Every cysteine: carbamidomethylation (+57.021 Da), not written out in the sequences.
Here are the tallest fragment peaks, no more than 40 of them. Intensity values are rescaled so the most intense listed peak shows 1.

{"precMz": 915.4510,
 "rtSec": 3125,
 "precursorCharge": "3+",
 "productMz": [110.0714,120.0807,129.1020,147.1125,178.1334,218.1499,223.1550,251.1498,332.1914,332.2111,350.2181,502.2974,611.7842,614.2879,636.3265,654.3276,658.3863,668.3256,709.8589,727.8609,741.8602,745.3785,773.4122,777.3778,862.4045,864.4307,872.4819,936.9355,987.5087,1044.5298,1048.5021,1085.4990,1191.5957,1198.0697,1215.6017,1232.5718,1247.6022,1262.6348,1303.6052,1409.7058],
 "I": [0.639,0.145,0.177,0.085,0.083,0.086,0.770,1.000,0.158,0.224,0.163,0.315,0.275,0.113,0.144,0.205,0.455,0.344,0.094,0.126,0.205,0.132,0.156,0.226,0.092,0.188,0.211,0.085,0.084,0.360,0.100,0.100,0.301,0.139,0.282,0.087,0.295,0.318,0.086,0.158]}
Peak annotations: 147.1125 y1 +K, 218.1499 y2 +A, 332.1914 y3 +N, 502.2974 y5 +GI, 658.3863 y7 +GV, 773.4122 y8 +D, 872.4819 y9 +V, 987.5087 y10 +D, 1044.5298 y11 +G, 1191.5957 y12 +F, 1262.6348 y13 +A, 1409.7058 y14 +F, 1198.0697 y23²⁺, 1247.6022 y24²⁺ +V, 251.1498 b2 +HL, 350.2181 b3 +V, 864.4307 b8, 611.7842 b11²⁺ +PM[+15.9949]N, 668.3256 b12²⁺ +L, 741.8602 b13²⁺ +F, 777.3778 b14²⁺ +A, 936.9355 b17²⁺ +FGD, 129.1020 y1-H2O, 1215.6017 y24-CH4SO²⁺, 332.2111 b3-H2O, 223.1550 a2, 110.0714 immonium H, 120.0807 immonium F
First choice: HLVGGERDPM[+15.9949]NLFAFGDVDGVGINAK
Certainty: confident
Modified residues: oxidation on M10; Elemental formula: C120H186N34O38S; Theoretical neutral mass: 2743.3388 Da; Intensity explained: 85%; Backbone bonds with an ion: 16 of 25; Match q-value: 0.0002; Protein: NHL repeat-containing protein 2 (NHLRC2, Q8NBF2); Precursor neutral mass: 2743.331 Da

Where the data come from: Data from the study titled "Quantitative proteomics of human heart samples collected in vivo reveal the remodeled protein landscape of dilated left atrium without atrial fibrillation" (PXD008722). Source organism: Homo sapiens. Conditions of this sample: material: right atrium biopsy; clinical group: mitral valve regurgitation; fraction: 11. Proteins were cut into peptides with trypsin. Tandem mass spectra were obtained on Q Exactive by means of HCD fragmentation.